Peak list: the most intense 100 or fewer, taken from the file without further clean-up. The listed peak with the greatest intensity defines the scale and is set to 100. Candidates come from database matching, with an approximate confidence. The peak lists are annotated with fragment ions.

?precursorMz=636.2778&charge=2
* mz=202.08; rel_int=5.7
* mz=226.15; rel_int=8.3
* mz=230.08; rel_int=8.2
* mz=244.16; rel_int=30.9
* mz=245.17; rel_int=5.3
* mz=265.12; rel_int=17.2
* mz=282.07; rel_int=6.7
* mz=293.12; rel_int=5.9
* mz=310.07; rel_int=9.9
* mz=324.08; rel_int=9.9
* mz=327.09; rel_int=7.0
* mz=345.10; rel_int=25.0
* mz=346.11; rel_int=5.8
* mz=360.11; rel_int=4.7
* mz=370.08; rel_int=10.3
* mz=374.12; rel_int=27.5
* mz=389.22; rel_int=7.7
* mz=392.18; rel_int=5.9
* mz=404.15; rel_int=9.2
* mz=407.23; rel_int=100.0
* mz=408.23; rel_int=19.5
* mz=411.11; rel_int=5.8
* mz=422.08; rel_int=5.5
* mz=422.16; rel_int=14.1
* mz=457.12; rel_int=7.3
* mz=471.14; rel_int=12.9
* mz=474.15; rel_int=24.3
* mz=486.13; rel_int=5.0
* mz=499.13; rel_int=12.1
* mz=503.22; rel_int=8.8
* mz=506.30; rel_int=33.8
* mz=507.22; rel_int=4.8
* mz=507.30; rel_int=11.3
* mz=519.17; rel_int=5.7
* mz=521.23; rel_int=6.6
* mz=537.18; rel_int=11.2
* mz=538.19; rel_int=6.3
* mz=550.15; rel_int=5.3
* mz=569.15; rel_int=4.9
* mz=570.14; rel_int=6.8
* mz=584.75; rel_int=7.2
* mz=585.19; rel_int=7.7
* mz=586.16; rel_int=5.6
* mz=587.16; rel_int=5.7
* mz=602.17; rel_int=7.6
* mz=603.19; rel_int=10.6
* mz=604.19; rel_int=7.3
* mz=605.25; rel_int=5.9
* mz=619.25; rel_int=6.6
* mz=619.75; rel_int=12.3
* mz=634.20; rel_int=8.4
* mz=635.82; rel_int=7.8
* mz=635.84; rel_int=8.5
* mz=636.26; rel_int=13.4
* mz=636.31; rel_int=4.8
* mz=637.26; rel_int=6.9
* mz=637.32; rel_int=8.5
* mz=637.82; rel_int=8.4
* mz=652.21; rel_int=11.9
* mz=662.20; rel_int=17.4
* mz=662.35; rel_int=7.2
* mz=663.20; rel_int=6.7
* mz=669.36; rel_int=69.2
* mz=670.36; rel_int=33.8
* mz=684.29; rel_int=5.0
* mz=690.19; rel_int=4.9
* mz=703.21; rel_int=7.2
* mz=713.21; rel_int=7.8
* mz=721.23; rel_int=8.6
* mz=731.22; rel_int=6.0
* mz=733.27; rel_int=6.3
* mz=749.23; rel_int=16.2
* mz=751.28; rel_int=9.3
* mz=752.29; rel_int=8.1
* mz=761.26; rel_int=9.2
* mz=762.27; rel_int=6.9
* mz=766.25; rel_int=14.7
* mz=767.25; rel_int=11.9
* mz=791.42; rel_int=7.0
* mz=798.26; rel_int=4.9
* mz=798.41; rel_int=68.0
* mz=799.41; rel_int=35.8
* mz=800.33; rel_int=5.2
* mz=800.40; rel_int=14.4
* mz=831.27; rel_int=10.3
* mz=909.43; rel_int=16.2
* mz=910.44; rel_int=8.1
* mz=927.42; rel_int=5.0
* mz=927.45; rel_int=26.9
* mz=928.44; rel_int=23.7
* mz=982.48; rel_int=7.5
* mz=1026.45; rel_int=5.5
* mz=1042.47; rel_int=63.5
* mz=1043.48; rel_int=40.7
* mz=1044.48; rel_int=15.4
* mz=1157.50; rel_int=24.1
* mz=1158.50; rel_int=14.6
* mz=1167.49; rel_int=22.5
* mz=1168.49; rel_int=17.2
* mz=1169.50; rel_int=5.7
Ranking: unknown

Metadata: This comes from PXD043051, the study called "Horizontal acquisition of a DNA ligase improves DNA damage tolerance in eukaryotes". The analysed material came from Adineta vaga. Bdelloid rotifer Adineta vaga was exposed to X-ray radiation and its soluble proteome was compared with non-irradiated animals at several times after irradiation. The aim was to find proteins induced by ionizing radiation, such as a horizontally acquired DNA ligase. Sample details: material: whole animal soluble protein extract. Enzymatic digestion was performed using trypsin. Analysis was carried out on timsTOF Pro.